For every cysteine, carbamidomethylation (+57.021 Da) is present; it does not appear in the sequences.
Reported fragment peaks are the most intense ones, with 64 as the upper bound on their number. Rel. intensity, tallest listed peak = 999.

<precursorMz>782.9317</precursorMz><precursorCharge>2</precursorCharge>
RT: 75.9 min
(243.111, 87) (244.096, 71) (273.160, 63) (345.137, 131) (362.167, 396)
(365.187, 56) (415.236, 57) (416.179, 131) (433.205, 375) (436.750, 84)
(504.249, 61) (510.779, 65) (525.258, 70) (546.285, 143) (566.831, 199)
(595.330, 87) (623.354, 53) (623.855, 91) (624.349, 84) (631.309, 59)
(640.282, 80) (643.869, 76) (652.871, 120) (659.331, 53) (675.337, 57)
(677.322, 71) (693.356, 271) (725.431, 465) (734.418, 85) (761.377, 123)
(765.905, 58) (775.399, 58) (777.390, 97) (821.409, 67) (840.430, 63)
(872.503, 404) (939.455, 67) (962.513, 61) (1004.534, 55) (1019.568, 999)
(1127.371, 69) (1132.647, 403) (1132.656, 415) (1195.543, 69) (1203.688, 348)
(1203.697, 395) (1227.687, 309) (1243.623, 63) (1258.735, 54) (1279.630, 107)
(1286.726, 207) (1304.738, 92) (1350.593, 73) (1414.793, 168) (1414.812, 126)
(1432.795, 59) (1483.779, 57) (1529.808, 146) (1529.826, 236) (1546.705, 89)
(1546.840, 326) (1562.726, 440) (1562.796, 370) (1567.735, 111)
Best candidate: KIQNQLFFIATQN
Confidence: high, 99%
PTMs: none; Molecular formula: C72H113N19O20; Calculated monoisotopic mass: 1563.8409 Da; Share of listed intensity explained: 51%; Source protein: Tail fiber protein (A0A6M4B7C7); Location: 79-91; Precursor neutral mass: 1563.849 Da
Interpreted peaks: 243.111 = y_2-H2O; 244.096 = y_2-NH3; 345.137 = y_3-NH3; 362.167 = y_3; 416.179 = y_4-NH3; 433.205 = y_4; 436.750 = b_7^2; 546.285 = y_5; 566.831 = b_9^2; 643.869 = b_11-H2O^2; 652.871 = b_11^2; 693.356 = y_6; 725.431 = b_6; 840.430 = y_7; 872.503 = b_7; 1019.568 = b_8; 1132.647 = b_9; 1203.688 = b_10; 1286.726 = b_11-H2O; 1304.738 = b_11; 1414.793 = b_12-H2O; 1432.795 = b_12

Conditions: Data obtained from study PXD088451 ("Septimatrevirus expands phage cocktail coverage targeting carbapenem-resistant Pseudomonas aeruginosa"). Digestion protease: trypsin. Mass spectrometer used: timsTOF HT.